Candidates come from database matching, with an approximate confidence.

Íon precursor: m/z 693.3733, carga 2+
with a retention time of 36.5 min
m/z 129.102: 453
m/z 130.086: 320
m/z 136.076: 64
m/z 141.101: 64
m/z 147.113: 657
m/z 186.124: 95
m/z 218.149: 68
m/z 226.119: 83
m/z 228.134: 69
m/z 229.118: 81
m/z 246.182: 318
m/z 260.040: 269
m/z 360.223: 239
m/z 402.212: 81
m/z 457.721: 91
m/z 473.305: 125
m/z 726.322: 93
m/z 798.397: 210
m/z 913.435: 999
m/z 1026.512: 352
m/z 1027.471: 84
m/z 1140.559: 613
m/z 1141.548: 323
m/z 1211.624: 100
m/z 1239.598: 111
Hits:
1. SSARPALDDINVK - 99%
Modified residues: none | Molecular formula: C58H100N18O21 | Explained intensity: 76% | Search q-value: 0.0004 | Observed mass: 1384.732 Da
Assigned peaks: 913.435 [b9]; 147.113 [y1]; 1140.559 [b11]; 129.102 [y1-18]; 1026.512 [b10]; 130.086 [y1-17]; 246.182 [y2]; 360.223 [y3]; 798.397 [b8]; 473.305 [y4]; 229.118 [int. LD]; 402.212 [b4]; 228.134 [int. IN]

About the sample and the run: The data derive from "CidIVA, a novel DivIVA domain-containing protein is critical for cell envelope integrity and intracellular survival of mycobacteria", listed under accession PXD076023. The sample: organism: Mycobacterium smegmatis; material: cell lysate immunoprecipitate; treatment: anti-FLAG pull-down; time: 12 h growth. Digested with trypsin. Fragmentation was carried out by HCD, with orbitrap as the instrument.